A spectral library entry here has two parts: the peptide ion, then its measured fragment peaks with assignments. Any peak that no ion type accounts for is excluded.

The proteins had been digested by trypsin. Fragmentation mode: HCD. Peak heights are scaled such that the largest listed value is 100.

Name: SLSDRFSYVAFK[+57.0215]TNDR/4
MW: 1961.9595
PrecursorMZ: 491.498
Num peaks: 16
136.076 46 Y immonium
158.092 6 y1-17
173.128 100 a2
175.119 39 y1
201.123 8 b2
273.119 4 y2-17
290.145 3 y2
345.681 5 y5^2+
359.168 4 internal SDR
404.187 6 y3
419.212 5 y6^2+
454.733 3 y7^2+
505.236 34 y4
690.352 19 y5
837.421 18 y6
908.454 17 y7
Reliability: 90%

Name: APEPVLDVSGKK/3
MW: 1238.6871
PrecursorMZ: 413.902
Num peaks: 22
86.097 100 L/I immonium
88.040 12 D immonium
102.055 11 E immonium
129.102 100 y1-18
130.086 16 y1-17
141.102 22 a2
147.113 21 y1
169.097 18 b2
273.156 9 internal SGK
275.208 6 y2
298.141 7 b3
310.213 4 internal PVL
324.154 6 internal PEP
332.229 9 y3
419.262 27 y4
423.224 10 internal PEPV
425.239 14 internal PVLD
466.268 4 a5
494.260 8 b5
518.331 11 y5
633.357 14 y6
746.443 11 y7
Reliability: 99%